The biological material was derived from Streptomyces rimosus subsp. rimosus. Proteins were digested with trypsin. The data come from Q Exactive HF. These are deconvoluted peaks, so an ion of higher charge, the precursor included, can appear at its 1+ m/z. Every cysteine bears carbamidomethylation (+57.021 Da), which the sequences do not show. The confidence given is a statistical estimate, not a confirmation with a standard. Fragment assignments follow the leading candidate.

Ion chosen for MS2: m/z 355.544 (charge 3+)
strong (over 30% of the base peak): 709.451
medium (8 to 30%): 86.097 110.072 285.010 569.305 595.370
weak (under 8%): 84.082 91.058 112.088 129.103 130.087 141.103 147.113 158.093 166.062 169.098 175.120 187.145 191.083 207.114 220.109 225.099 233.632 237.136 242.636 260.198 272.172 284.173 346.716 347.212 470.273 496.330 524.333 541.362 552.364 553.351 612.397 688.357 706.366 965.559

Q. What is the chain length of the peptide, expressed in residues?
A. Its length is 9 residues.

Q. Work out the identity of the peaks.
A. y1 +K (147.113), y2 +I (260.198), y8 (965.559), b2 +VH (237.136), y1-18 (129.103), y1-17 (130.087), immonium K-17 (84.082), immonium L/I (86.097), immonium H (110.072), immonium R-17 (112.088)

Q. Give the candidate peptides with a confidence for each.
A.
#1 VHSLRPDIK: 0.95

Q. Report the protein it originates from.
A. Glycerophosphoryl diester phosphodiesterase (ugpQ4, A0ABY3ZA53), residues 196 to 204.